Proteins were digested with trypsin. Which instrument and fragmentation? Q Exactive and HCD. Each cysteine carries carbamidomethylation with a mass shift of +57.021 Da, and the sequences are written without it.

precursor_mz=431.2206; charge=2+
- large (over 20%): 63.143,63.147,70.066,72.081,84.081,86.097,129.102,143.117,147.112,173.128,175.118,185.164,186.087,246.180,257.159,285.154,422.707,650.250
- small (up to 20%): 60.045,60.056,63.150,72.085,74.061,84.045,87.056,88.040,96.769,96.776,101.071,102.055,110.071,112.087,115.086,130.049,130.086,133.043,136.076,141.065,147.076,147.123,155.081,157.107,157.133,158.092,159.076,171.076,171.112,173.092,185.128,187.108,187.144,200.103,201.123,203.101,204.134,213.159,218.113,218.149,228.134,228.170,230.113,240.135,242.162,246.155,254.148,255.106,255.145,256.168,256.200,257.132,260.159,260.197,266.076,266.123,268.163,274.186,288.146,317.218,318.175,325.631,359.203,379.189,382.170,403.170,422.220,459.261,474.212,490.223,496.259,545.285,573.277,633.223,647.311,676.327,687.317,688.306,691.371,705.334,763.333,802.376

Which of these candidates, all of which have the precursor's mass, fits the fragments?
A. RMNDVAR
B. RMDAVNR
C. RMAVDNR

The answer is B.

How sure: 0.95
Explained peaks:
- 175.12: y1
- 459.26: y4
- 705.33: y6
- 288.15: b2
- 403.17: b3
- 474.21: b4
- 573.28: b5
- 687.32: b6
- 157.11: y1-H2O
- 158.09: y1-NH3
- 688.31: y6-NH3
- 545.29: a5
- 422.22: precursor-H2O++
- 422.71: precursor-NH3++
- 285.15: AVN internal
- 72.08: imm V
- 87.06: imm N
- 88.04: imm D
- 112.09: imm R-NH3